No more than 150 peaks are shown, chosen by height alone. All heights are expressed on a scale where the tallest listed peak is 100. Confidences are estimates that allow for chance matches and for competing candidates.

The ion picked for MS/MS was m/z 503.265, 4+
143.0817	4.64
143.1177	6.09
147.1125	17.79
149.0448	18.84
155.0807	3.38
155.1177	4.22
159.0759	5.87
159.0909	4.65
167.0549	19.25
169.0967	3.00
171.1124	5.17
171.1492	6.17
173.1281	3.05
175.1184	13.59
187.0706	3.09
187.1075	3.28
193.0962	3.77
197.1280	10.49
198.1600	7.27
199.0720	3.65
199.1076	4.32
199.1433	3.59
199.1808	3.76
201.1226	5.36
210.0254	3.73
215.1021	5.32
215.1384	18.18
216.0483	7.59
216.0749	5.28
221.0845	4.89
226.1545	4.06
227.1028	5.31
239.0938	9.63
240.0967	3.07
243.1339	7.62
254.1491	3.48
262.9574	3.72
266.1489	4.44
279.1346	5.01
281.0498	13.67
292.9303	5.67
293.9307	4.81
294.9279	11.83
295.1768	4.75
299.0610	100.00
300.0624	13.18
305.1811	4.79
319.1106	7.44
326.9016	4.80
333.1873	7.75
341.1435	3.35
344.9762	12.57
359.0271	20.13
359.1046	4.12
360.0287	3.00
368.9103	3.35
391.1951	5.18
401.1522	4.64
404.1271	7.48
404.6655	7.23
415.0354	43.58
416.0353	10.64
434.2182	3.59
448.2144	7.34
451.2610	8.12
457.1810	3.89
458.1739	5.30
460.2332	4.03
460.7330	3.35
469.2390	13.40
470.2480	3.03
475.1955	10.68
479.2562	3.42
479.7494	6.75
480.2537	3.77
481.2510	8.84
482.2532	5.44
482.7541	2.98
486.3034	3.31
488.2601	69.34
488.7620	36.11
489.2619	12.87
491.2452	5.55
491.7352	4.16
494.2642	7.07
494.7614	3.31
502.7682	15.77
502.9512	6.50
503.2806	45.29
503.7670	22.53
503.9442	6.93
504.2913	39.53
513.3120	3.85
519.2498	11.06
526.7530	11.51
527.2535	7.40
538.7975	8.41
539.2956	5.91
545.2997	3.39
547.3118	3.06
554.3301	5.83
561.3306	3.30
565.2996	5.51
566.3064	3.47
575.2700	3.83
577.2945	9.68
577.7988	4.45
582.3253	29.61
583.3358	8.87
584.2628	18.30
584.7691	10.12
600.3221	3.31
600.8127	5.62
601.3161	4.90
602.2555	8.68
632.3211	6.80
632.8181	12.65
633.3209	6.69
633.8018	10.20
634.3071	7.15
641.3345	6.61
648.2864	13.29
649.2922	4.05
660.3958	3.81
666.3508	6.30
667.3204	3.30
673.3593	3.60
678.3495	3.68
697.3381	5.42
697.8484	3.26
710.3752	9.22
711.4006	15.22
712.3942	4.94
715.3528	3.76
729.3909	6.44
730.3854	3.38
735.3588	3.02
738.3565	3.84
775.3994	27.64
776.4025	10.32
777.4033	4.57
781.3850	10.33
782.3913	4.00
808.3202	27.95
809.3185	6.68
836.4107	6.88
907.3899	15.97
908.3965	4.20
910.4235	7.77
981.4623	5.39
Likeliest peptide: KPDQIFQSYKPGEVM[Oxidation]VK, probability 90%
Molecular formula: C91H144N22O27S; Bonds covered: 8 of 16; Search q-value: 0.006; Taxon: Mus musculus; Observed mass: 2009.031 Da
Ion assignments: 147.1125: y1; 678.3495: y6; 775.3994: y7; 577.2945: y10²⁺; 226.1545: b2; 469.2390: b4; 582.3253: b5; 729.3909: b6; 711.4006: y7-CH4SO; 545.2997: y10-CH4SO²⁺; 632.3211: y11-H2O²⁺; 632.8181: y11-NH3²⁺; 565.2996: b5-NH3; 198.1600: a2; 554.3301: a5; 566.3064: b5-NH3 13C; 577.7988: y10²⁺ 13C; 633.3209: y11-NH3²⁺ 13C; 776.4025: y7 13C; 777.4033: y7 13C2

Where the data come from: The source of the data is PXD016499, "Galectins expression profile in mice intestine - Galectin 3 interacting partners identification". Source species: Mus musculus. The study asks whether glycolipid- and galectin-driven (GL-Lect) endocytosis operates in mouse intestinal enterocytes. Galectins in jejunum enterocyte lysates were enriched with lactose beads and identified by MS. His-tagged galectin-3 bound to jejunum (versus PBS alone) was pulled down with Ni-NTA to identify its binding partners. Sample details: strain: C57BL/6; material: jejunum enterocytes. Proteolysis: trypsin. Fragmentation by HCD.